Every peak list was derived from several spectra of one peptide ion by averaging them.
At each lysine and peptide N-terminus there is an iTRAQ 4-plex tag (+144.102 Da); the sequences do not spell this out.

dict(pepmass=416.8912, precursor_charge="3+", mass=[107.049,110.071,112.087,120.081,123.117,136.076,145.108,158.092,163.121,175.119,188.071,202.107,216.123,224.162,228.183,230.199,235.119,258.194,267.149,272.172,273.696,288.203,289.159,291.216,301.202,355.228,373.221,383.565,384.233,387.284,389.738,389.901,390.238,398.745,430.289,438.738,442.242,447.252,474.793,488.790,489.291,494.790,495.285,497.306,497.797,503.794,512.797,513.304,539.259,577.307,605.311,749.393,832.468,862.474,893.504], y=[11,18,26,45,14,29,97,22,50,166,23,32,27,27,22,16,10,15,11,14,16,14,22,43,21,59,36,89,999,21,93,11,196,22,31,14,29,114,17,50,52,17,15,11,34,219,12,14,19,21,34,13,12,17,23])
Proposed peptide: IDS(+79.97)YVKR (high)
Molecular formula: C47[13C]6H90N13[15N]2O17P
Monoisotopic mass: 1247.6519 Da
Intensity explained: 63%
Assignments:
mz,ion
112.087,imm(R-NH3)
136.076,imm(Y)
145.108,whole tag
158.092,y1-NH3
175.119,y1
224.162,y2(2+)
230.199,a1
258.194,b1
273.696,y3(2+)
355.228,y4(2+)
373.221,b2
384.233,p-H3PO4(3+)
389.738,y5-H3PO4(2+)
430.289,y2-NH3
442.242,b3-H3PO4
447.252,y6-H3PO4(2+)
488.790,b6-H3PO4(2+)
489.291,b6-H3PO4(2+)+i
605.311,b4-H3PO4
893.504,y6-H3PO4

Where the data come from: The analysed material came from Mus musculus. The peptide ions were fragmented by HCD.